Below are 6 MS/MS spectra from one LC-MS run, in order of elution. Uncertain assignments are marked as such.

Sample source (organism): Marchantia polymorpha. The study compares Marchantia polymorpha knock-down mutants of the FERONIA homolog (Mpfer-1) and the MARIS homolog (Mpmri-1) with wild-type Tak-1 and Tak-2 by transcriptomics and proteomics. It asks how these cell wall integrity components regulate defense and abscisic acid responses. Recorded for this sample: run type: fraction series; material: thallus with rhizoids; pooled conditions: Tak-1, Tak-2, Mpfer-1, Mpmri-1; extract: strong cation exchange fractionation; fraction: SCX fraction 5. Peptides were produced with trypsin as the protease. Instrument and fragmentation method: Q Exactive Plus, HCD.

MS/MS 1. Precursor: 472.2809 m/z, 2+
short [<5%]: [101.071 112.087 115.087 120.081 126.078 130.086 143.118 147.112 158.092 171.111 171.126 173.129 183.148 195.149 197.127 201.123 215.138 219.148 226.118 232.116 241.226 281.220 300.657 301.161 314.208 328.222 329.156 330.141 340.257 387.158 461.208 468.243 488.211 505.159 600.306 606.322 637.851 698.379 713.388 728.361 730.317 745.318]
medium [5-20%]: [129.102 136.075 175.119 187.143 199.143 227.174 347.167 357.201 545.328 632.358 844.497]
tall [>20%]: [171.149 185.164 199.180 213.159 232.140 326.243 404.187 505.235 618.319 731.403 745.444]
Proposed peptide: VIILTGN(deam)GR (99%)
From protein: Enoyl-CoA hydratase (AXG93_3545s1120, A0A176VW16)
Protein's organism: Marchantia polymorpha
Fragment annotation: y1 +R 175.119; y2 +G 232.140; y3 +N(deam) 347.167; y4 +G 404.187; y5 +T 505.235; y6 +L 618.319; y7 +I 731.403; b2 +VI 213.159; b3 +I 326.243; y1-NH3 158.092; y3-H2O 329.156; y3-NH3 330.141; y4-NH3 387.158; y5-NH3 488.211; y6-H2O 600.306; y6-H2O(2+) 300.657; y7-H2O 713.388; y7-H2O(2+) 357.201; b2-H2O 195.149; a2 185.164; internal-LT-CO 187.143; internal-LT-H2O 197.127; internal-II-CO 199.180; internal-LT 215.138; internal-II 227.174; internal-ILT 328.222; internal-IIL 340.257; imm. R-NH3 112.087

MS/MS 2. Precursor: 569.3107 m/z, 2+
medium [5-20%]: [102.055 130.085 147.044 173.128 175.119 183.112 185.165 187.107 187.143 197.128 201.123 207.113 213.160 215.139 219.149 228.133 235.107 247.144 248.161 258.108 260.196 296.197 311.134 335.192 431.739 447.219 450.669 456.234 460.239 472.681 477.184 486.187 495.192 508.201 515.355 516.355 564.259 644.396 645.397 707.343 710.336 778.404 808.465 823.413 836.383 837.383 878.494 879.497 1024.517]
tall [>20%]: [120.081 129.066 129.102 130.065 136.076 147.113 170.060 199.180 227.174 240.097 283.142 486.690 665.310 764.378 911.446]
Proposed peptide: LIFVTNN(deam)STK (60%); alternatively LIFVTN(deam)NSTK (40%)
The peaks do not settle the modification site.
Fragment annotation for the first candidate: y1 +K 147.113; y2 +T 248.161; y3 +S 335.192; y5 +NN(deam) 564.259; y6 +T 665.310; y7 +V 764.378; y8 +F 911.446; b2 +LI 227.174; y1-H2O 129.102; y1-NH3 130.085; y8-H2O(2+) 447.219; a2 199.180; imm. F 120.081

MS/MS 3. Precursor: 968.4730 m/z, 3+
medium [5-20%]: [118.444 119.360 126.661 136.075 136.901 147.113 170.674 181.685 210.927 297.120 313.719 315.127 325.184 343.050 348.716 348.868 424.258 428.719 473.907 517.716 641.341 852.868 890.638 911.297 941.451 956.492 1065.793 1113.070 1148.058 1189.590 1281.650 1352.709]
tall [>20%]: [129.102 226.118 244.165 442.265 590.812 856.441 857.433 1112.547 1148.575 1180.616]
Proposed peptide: GSTSQM(ox)ASQLGYHSVATPQVPSTEPTPK via the M+1 peak (85%)
Fragment annotation: y1 +K 147.113; y2 +P 244.165; y4 +PT 442.265; y8 856.441; y8(2+) 428.719; y11 +PQV 1180.616; y11(2+) 590.812; y12 +T 1281.650; y12(2+) 641.341; y13 +A 1352.709; y21(2+) 1112.547; y1-H2O 129.102; y4-H2O 424.258; b4-H2O 315.127; internal-PQ 226.118; internal-PQV 325.184; imm. Y 136.075

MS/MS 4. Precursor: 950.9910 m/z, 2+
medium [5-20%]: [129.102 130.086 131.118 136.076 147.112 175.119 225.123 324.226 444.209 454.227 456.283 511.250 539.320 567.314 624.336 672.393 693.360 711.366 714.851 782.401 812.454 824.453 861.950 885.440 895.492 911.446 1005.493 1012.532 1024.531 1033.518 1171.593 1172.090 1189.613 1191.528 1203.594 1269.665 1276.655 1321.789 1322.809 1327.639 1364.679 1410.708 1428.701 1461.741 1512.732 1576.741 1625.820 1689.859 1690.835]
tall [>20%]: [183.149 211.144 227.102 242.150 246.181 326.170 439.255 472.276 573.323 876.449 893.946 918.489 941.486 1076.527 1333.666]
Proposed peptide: IPLDQGSLAEGM(ox)VTPEVK via the M+1 peak (99%)
From protein: DJ-1/PfpI domain-containing protein (AXG93_2841s1030, A0A176WR29)
Protein's organism: Marchantia polymorpha
Fragment annotation: y1 +K 147.112; y2 +V 246.181; y4 +PE 472.276; y5 +T 573.323; y6 +V 672.393; y8 +GM(ox) 876.449; y9 +E 1005.493; y10 +A 1076.527; y11 +L 1189.613; y12 +S 1276.655; y13 +G 1333.666; y15 +DQ 1576.741; y17(2+) +PL 893.946; b2 +IP 211.144; b3 +L 324.226; b4 +D 439.255; b5 +Q 567.314; b6 +G 624.336; b7 +S 711.366; b8 +L 824.453; b9 +A 895.492; b10 +E 1024.531; b14 1428.701; y1-H2O 129.102; y1-NH3 130.086; y8-CH4SO 812.454; y10-CH4SO 1012.532; y11-H2O 1171.593; y13-CH4SO 1269.665; y17-CH4SO(2+) 861.950; y17-NH3(2+) 885.440; b7-H2O 693.360; b17-CH4SO 1689.859; a2 183.149; a5 539.320; prec-CH4SO(2+) 918.489; prec-H2O(2+) 941.486; internal-PE 227.102; internal-PLD 326.170; internal-PLDQ 454.227; internal-PLDQG 511.250

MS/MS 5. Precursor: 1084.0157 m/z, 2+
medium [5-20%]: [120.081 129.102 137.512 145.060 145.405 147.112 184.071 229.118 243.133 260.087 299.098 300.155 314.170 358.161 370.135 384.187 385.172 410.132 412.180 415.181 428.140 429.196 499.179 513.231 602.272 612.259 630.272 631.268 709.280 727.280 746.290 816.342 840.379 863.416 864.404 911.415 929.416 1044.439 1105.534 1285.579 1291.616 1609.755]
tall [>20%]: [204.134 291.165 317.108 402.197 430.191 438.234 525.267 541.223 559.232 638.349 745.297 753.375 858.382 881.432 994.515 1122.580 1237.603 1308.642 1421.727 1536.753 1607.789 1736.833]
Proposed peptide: GSGDLEADLADQLQDLSFSGK via the M+1 peak (99%)
Fragment annotation: y1 +K 147.112; y2 +G 204.134; y3 +S 291.165; y4 +F 438.234; y5 +S 525.267; y6 +L 638.349; y7 +D 753.375; y8 +Q 881.432; y9 +L 994.515; y10 +Q 1122.580; y11 +D 1237.603; y12 +A 1308.642; y13 +L 1421.727; y14 +D 1536.753; y15 +A 1607.789; y16 +E 1736.833; b2 +GS 145.060; b4 +GD 317.108; b5 +L 430.191; b6 +E 559.232; b7 +A 630.272; b8 +D 745.297; b9 +L 858.382; b10 +A 929.416; b11 +D 1044.439; b13 +QL 1285.579; y1-H2O 129.102; y8-H2O 863.416; y8-NH3 864.404; y12-NH3 1291.616; b3-H2O 184.071; b4-H2O 299.098; b5-H2O 412.180; b6-H2O 541.223; b7-H2O 612.259; b8-H2O 727.280; b9-H2O 840.379; b10-H2O 911.415; a5 402.197; a7 602.272; internal-DL 229.118; internal-LE 243.133; internal-SGD 260.087; internal-ADL 300.155; internal-LEA 314.170; internal-DLE 358.161; internal-GDLE 415.181; internal-DLEA 429.196; imm. F 120.081

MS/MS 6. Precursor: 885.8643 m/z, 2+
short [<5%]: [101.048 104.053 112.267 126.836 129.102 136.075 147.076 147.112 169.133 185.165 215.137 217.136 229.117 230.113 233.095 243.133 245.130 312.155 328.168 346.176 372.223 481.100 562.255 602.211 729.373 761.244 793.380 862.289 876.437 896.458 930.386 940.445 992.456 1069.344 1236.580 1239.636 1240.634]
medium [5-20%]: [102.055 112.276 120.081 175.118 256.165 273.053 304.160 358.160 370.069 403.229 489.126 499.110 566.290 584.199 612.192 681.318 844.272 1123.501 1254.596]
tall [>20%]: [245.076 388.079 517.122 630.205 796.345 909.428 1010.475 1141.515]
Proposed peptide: C(pyrocam)EDELMTLDDYVER (75%)
Fragment annotation: y1 +R 175.118; y2 +E 304.160; y3 +V 403.229; y4 +Y 566.290; y5 +D 681.318; y6 +D 796.345; y7 +L 909.428; y8 +T 1010.475; y9 +M 1141.515; y10 +L 1254.596; b2 +C(pyrocam)E 273.053; b3 +D 388.079; b4 +E 517.122; b5 +L 630.205; b6 +M 761.244; b7 +T 862.289; y8-H2O 992.456; y9-H2O 1123.501; y9-H2O(2+) 562.255; y10-H2O 1236.580; b3-H2O 370.069; b4-H2O 499.110; b5-H2O 612.192; a4 489.126; a5 602.211; internal-TL 215.137; internal-LM-CO 217.136; internal-LD 229.117; internal-MT 233.095; internal-EL 243.133; internal-ED 245.076; internal-LM 245.130; internal-LMT-H2O 328.168; internal-LMT 346.176; internal-DEL 358.160; imm. E 102.055; imm. M 104.053; imm. Y 136.075